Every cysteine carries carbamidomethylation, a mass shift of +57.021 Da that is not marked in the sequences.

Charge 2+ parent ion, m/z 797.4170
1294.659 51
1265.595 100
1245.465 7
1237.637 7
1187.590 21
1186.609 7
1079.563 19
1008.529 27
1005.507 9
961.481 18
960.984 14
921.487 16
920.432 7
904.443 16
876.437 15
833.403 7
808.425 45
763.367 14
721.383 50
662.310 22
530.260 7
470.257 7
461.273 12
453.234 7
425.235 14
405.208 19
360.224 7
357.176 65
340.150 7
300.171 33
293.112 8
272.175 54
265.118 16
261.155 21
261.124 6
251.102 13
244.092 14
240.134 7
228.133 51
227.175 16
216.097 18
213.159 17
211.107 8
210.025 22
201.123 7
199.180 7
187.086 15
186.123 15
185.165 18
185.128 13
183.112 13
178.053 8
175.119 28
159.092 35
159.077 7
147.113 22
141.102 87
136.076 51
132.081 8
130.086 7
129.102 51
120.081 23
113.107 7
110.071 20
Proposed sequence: IWGGTASISPYTVNK
Certainty: confident, 99%
Elemental formula: C73H112N18O22 | Theoretical neutral mass: 1592.8199 Da | Precursor mass error: -0.3 ppm | Matched intensity: 39% | Backbone bonds with an ion: 11 of 14 | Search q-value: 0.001 | Peptide ends: one end was not made by the enzyme | Order taken from the database: I1-W2, G4-T5, P10-Y11
Peaks accounted for:
ion	m/z
a2	272.175
y13	1294.659
y1-H2O	129.102
Y immonium	136.076
y6	721.383
y7	808.425
W immonium	159.092
b2	300.171
y9	1008.529
y1	147.113
y2	261.155
y10	1079.563
GGT internal	216.097
y8	921.487
y4	461.273
y1-NH3	130.086
y3	360.224
y12	1237.637

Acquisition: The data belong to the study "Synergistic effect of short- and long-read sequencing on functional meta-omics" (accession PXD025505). Experimental condition: organism: human gut metagenome; material: feces; clinical group: healthy; extract: protein fraction from sequential DNA/RNA/protein extraction, in-gel tryptic digest. The proteins underwent trypsin digestion. Measured on Q Exactive HF.